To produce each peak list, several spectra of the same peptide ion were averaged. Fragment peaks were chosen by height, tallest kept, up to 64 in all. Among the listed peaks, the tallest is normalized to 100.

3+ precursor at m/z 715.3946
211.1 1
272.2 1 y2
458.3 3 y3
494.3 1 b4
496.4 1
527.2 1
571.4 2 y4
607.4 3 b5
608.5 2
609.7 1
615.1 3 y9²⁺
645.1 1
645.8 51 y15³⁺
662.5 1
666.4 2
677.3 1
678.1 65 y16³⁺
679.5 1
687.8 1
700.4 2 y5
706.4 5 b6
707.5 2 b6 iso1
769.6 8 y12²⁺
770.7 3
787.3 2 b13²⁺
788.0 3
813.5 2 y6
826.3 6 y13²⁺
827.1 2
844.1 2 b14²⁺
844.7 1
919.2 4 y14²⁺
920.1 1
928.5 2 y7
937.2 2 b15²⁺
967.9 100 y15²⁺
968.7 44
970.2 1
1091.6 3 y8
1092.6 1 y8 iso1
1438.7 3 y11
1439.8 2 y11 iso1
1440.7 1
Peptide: LPPWLVPLHYDLELWPR - 0.99
Modifications: none
Elemental formula: C107H154N24O23
Explained intensity: 79%
Order taken from the database: P7-L8, P16-R17

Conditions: Sample from Rattus norvegicus. Acquired with CID fragmentation. Fragment m/z values are accurate only to about 0.5.